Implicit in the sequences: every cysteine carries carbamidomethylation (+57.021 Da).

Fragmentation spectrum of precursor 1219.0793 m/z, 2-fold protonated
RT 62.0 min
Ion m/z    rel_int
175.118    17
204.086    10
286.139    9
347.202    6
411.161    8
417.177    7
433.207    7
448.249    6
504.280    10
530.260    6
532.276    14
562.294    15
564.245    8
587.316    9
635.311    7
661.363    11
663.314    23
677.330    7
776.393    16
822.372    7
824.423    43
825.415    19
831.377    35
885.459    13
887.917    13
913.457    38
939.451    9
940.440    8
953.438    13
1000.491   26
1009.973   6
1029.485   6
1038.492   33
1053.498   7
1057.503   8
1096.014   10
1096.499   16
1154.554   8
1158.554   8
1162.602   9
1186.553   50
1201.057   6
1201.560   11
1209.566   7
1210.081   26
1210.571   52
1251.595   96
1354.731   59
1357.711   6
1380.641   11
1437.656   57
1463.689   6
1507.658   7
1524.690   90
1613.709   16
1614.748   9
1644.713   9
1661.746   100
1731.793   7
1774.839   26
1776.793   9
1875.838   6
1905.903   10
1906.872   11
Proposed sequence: FVDGLMIHSGEPTNDYVNTATR, confident
Precursor mass error: +2.5 ppm; Matched intensity: 80%; Backbone bonds with an ion: 19 of 21; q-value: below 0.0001; Protein: 40S ribosomal protein S3 (100114225, A0A7M7GAL4); Location: 153-174
Peak annotations:
| m/z | ion |
|---|---|
| 175.118 | y1 |
| 347.202 | y3 |
| 448.249 | y4 |
| 562.294 | y5 |
| 661.363 | y6 |
| 824.423 | y7 |
| 939.451 | y8 |
| 1053.498 | y9 |
| 1154.554 | y10 |
| 1251.595 | y11 |
| 1380.641 | y12 |
| 1437.656 | y13 |
| 1524.690 | y14 |
| 1661.746 | y15 |
| 831.377 | y15 2+ |
| 1774.839 | y16 |
| 887.917 | y16 2+ |
| 953.438 | y17 2+ |
| 1009.973 | y18 2+ |
| 1038.492 | y19 2+ |
| 1096.014 | y20 2+ |
| 532.276 | b5 |
| 663.314 | b6 |
| 776.393 | b7 |
| 913.457 | b8 |
| 1000.491 | b9 |
| 1057.503 | b10 |
| 1186.553 | b11 |
| 1613.709 | b15 |
| 1776.793 | b16 |
| 1875.838 | b17 |
| 1507.658 | y14-NH3 |
| 1644.713 | y15-NH3 |
| 822.372 | y15-H2O 2+ |
| 1029.485 | y19-H2O 2+ |
| 504.280 | a5 |
| 885.459 | a8 |
| 1158.554 | a11 |
| 1210.081 | p-H2O 2+ |
| 1210.571 | p-NH3 2+ |
| 286.139 | int. DGL |
| 411.161 | int. HSGE |
| 417.177 | int. DGLM |

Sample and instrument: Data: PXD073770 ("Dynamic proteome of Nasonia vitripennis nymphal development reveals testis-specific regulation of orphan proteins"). This one is from Nasonia vitripennis. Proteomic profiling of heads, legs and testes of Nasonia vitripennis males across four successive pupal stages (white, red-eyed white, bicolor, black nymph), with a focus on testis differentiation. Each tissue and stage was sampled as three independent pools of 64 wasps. For digestion, trypsin was used. Measured on Q Exactive HF.